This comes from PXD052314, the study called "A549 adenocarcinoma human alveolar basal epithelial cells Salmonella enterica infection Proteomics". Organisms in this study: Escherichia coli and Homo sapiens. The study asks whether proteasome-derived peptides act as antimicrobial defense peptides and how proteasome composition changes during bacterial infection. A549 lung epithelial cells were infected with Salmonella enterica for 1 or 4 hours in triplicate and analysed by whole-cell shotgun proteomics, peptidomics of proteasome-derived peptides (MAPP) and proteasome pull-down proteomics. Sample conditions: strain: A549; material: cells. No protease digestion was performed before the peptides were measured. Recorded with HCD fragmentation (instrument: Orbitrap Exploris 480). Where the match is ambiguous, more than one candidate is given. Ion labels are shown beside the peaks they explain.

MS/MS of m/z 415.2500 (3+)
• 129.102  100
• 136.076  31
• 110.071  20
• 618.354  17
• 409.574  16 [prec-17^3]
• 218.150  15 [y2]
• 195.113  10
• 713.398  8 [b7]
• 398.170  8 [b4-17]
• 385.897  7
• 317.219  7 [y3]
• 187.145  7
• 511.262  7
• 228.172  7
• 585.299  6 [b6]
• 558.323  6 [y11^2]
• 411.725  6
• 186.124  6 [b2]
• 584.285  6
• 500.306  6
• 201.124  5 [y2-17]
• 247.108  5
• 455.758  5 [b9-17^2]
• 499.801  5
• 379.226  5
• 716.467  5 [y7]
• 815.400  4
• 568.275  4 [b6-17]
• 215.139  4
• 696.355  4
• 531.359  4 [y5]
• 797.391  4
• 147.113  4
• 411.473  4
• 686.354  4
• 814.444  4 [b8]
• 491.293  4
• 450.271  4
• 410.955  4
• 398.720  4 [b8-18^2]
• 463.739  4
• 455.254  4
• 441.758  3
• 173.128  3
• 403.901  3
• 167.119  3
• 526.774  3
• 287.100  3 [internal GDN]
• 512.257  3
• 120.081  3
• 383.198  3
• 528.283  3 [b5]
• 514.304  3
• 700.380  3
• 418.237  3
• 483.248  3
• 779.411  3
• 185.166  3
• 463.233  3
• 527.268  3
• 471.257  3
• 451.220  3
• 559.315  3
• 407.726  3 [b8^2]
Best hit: KGDNLGKTIVKA, probability 99%
Modified residues: none; Chemical formula: C54H98N16O17; Bond coverage: 8 of 11; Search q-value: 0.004; From protein: Prostaglandin reductase 1 (PTGR1, Q14914); Species: Homo sapiens; Precursor neutral mass: 1242.728 Da; Order not shown by the fragments: D3-L5, K11-A12